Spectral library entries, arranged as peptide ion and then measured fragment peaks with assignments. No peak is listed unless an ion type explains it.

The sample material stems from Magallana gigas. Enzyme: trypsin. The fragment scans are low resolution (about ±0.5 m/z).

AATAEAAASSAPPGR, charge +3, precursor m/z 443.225
426.42 (100) y_4; 433.68 (69) y_10-H2O²⁺; 427.41 (39) y_4 iso1; 451.70 (34) b_11²⁺
336.32 (23) y_7²⁺; 371.62 (12) y_8²⁺; 143.11 (6) b_2; 742.44 (5) y_8
584.36 (4) y_6; 657.36 (3) b_8
Certainty: 0.99